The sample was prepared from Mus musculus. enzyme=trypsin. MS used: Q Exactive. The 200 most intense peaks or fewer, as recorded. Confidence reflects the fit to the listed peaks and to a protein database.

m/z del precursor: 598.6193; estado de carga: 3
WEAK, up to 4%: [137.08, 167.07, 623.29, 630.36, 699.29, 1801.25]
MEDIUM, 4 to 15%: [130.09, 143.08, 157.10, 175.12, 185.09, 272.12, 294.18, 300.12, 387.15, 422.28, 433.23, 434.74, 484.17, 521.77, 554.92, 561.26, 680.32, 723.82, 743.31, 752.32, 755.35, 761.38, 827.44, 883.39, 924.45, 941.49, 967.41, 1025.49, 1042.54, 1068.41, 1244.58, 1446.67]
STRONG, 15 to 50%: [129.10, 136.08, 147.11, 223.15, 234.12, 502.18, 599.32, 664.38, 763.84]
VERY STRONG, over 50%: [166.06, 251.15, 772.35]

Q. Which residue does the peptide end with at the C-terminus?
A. Lysine (K)

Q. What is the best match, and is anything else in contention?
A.
  IHPSDSDTNYNQKFK - high, 99%

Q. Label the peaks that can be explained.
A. y1 (147.11), y2 (294.18), y3 (422.28), y5 (664.38), y6 (827.44), y7 (941.49), y8 (1042.54), y8++ (521.77), y10 (1244.58), y11++ (680.32), y12 (1446.67), y12++ (723.82), y13++ (772.35), b2 (251.15), b7 (752.32), b9 (967.41), y1-H2O (129.10), y1-NH3 (130.09), y7-NH3 (924.45), y8-NH3 (1025.49), y13-NH3++ (763.84), a2 (223.15), internal PS-CO (157.10), internal PS (185.09), internal PSD (300.12), internal PSDS (387.15), internal PSDSD (502.18), immonium Y (136.08), immonium Y isotope (137.08)

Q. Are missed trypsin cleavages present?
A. The count is 1, after K13.

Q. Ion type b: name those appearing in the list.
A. b2, b7 and b9.